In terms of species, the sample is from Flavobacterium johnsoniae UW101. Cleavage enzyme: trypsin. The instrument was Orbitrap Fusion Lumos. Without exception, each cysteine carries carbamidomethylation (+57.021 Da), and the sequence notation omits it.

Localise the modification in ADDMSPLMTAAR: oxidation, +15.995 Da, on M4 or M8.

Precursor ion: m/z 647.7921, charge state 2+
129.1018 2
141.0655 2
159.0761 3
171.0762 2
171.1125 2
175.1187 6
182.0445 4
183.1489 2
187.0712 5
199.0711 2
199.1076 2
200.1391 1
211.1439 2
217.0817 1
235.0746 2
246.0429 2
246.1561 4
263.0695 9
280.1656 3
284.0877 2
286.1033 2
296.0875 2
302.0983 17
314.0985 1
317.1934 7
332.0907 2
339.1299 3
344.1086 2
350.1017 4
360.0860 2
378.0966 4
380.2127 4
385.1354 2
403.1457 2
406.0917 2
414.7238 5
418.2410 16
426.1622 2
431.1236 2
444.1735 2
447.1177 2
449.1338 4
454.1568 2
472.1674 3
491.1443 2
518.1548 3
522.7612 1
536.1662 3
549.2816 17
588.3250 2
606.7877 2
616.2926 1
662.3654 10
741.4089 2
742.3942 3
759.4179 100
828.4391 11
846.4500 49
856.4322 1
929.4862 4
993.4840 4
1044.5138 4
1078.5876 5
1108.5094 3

The modification is assigned to M4: ADDM(+15.99)SPLMTAAR. Agreement with y5 at 549.2816, y7 at 759.4179 and y8 at 846.4500 is found for M4 but not for M8.

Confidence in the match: 99%
What each peak is:
* 159.0761 = a2
* 175.1187 = y1
* 183.1489 = internal-PL-CO
* 187.0712 = b2
* 211.1439 = internal-PL
* 235.0746 = internal-M(+15.99)S
* 246.1561 = y2
* 263.0695 = internal-DM(+15.99)
* 284.0877 = b3-H2O
* 302.0983 = b3
* 317.1934 = y3
* 332.0907 = internal-DM(+15.99)S-H2O
* 350.1017 = internal-DM(+15.99)S
* 378.0966 = internal-DDM(+15.99)
* 380.2127 = y7++
* 385.1354 = b4-CH4SO
* 414.7238 = y8-H2O++
* 418.2410 = y4
* 431.1236 = b4-H2O
* 449.1338 = b4
* 472.1674 = b5-CH4SO
* 518.1548 = b5-H2O
* 536.1662 = b5
* 549.2816 = y5
* 662.3654 = y6
* 741.4089 = y7-H2O
* 742.3942 = y7-NH3
* 759.4179 = y7
* 828.4391 = y8-H2O
* 846.4500 = y8
* 929.4862 = y9-CH4SO
* 993.4840 = y9
* 1044.5138 = y10-CH4SO
* 1108.5094 = y10